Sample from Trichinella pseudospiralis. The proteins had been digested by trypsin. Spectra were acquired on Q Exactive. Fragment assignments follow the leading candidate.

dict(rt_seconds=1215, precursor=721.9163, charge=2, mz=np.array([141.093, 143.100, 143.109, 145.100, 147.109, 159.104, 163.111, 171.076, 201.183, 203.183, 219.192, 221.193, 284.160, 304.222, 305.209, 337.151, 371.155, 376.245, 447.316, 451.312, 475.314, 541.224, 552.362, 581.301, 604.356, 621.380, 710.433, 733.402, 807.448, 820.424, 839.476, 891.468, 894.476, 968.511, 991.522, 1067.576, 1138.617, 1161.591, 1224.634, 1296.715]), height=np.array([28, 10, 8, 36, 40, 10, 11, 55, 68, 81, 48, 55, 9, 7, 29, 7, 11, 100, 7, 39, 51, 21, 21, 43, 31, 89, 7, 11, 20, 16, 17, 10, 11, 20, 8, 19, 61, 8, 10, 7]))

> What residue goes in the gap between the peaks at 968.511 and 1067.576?
The gap is 99.065, which matches valine (V), residue mass 99.068.

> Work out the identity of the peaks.
305.209 (cleaved tag); 376.245 (b1); 447.316 (a2); 451.312 (y1); 475.314 (b2); 552.362 (y2); 604.356 (b3); 710.433 (y4); 733.402 (b4); 820.424 (b5); 839.476 (y5); 891.468 (b6); 968.511 (y6); 1067.576 (y7)

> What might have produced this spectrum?
[iTRAQ8plex]-AVEESATK[iTRAQ8plex] [99%]

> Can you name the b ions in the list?
b1, b2, b3, b4, b5 and b6.

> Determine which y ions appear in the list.
y1, y2, y4, y5, y6 and y7.

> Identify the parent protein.
Uncharacterized protein (T4D_4509, A0A0V1FPV5), residues 47 to 54; number of other genes with the same peptide: 5.

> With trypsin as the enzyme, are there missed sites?
No, none.